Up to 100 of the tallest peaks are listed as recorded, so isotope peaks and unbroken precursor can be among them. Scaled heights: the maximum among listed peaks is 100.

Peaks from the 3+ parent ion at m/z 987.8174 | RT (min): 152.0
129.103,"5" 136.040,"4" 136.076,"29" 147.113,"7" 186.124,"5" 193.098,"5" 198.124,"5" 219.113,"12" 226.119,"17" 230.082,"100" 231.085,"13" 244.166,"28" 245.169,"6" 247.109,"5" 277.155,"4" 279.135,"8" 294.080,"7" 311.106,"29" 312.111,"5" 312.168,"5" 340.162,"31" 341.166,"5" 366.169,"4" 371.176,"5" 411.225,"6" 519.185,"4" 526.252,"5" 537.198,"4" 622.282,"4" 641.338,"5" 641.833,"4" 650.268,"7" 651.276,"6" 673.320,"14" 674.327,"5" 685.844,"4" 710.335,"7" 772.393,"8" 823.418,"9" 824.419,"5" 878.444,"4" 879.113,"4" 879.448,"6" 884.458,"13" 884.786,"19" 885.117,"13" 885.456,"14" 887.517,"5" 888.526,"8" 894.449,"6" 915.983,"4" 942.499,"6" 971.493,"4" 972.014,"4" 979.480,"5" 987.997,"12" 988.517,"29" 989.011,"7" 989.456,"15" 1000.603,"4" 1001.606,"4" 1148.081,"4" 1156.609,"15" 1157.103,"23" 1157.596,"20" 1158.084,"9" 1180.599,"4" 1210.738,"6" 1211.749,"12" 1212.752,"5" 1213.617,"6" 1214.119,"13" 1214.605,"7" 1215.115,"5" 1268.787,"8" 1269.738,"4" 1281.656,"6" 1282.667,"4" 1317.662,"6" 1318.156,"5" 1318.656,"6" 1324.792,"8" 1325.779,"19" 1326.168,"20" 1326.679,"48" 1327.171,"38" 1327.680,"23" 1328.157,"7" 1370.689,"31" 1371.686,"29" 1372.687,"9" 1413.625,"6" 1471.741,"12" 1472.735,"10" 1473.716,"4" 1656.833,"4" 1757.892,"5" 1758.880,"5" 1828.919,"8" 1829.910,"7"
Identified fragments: 147.113 is y1 +K; 411.225 is y3 +YT; 526.252 is y4 +D; 673.320 is y5 +F; 772.393 is y6 +V; 1370.689 is y12; 685.844 is y12++; 1471.741 is y13 +T; 1656.833 is y14 +K[Carbamidomethyl]; 1757.892 is y15 +T; 1828.919 is y16 +A; 971.493 is y17++ +I; 1156.609 is y20++ +PC[Carbamidomethyl]I; 1213.617 is y21++ +N; 1326.168 is y23++ +PQ; 884.458 is y23+++; 311.106 is b2 +YM[Oxidation]; 650.268 is b5 +PQN; 989.456 is b17++; 129.103 is y1-H2O; 1148.081 is y20-NH3++; 1317.662 is y23-NH3++; 247.109 is b2-CH4SO; 519.185 is b4-NH3; 1473.716 is b12-NH3; 340.162 is PQN internal; 371.176 is PC[Carbamidomethyl]I internal; 136.076 is Y immonium; 312.111 is b2 13C; 341.166 is PQN internal 13C; 651.276 is b5 13C; 674.327 is y5 13C; 884.786 is y23+++ 13C; 885.117 is y23+++ 13C2; 885.456 is y23+++ 13C3; 1157.103 is y20++ 13C; 1157.596 is y20++ 13C2; 1214.119 is y21++ 13C; 1318.156 is y23-NH3++ 13C; 1318.656 is y23-NH3++ 13C2; 1326.679 is y23++ 13C; 1327.171 is y23++ 13C2; 1327.680 is y23++ 13C3; 1371.686 is y12 13C; 1372.687 is y12 13C2; 1472.735 is y13 13C; 1758.880 is y15 13C; 1829.910 is y16 13C
Ranking:
1. YM[Oxidation]PQNPC[Carbamidomethyl]IIATK[Carbamidomethyl]TPSSDVLVFDYTK, probability 0.90
Modified residues: oxidation on M2, carbamidomethylation on C7 and carbamidomethylation on K12

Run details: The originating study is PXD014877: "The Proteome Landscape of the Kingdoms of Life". Recorded for this sample: organism: Gallus gallus; fraction: high-pH fraction 7. Peptides were generated by digestion with trypsin. Fragment spectra were generated by HCD and measured on Q Exactive.